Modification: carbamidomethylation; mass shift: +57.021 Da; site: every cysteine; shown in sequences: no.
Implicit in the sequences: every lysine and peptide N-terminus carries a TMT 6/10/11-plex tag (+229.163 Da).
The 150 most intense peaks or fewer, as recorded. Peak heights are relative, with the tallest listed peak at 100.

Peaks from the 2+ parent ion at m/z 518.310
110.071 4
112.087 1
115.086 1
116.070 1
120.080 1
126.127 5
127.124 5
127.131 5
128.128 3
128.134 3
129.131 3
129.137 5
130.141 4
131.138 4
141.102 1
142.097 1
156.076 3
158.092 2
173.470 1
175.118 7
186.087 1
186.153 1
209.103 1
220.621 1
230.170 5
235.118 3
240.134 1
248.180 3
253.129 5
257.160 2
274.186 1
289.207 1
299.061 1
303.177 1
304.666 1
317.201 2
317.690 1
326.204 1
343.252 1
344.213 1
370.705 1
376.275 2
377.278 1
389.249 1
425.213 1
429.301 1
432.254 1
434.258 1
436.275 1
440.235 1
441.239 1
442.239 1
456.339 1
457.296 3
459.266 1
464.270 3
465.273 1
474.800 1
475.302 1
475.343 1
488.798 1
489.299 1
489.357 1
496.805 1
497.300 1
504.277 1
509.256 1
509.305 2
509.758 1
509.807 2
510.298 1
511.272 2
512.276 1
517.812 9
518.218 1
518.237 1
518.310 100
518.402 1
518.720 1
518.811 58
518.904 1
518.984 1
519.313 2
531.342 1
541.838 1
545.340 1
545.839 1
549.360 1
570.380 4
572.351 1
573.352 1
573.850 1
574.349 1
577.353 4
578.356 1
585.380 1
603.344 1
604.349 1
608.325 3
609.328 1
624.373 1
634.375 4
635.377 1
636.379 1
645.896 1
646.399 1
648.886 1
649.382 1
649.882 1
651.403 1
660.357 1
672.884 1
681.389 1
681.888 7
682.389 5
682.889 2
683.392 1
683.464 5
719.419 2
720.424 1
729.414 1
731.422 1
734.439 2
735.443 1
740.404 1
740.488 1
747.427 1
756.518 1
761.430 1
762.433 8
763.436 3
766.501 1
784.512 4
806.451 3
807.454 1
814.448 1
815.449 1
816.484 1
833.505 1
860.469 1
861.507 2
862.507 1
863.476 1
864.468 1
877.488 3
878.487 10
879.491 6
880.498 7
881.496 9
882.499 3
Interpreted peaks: 175.118 [y1], 274.186 [y2], 459.266 [y4], 572.351 [y5], 719.419 [y6], 317.201 [b1], 464.270 [b2], 577.353 [b3], 634.375 [b4], 762.433 [b5], 861.507 [b6], 158.092 [y1-17], 257.160 [y2-17], 442.239 [y4-17], 289.207 [a1], 436.275 [a2], 549.360 [a3], 734.439 [a5], 833.505 [a6], 509.305 [parent-18^2+], 518.310 [parent^2+], 112.087 [R-17 immonium], 120.080 [F immonium], 230.170 [cleaved tag], 126.127 [reporter], 127.124 [reporter], 127.131 [reporter], 128.128 [reporter], 128.134 [reporter], 129.131 [reporter], 129.137 [reporter], 130.141 [reporter], 131.138 [reporter], 465.273 [b2 isotope], 509.807 [parent-18^2+ isotope], 518.811 [parent^2+ isotope], 519.313 [parent^2+ 2nd isotope], 573.352 [y5 isotope], 578.356 [b3 isotope], 635.377 [b4 isotope], 636.379 [b4 2nd isotope], 720.424 [y6 isotope], 735.443 [a5 isotope], 763.436 [b5 isotope], 862.507 [b6 isotope]
Sequence: SFLGQVR (confidence 99%)
Chemical formula: C44[13C]4H79N12[15N]O12
Bond coverage: 6 of 6
Protein match: ABC transporter domain-containing protein (CTHT_0043490, G0S8U8)
Measured neutral mass: 1034.605 Da
Order not shown by the fragments: none

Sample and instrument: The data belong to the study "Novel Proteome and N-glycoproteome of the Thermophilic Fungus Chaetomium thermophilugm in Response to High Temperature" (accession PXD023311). The biological material was derived from Thermochaetoides thermophila. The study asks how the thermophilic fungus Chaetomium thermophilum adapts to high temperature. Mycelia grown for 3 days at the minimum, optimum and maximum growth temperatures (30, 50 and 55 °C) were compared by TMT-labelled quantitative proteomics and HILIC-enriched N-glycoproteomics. Proteolysis was carried out with trypsin. Precursors were fragmented using HCD; instrument: Q Exactive Plus.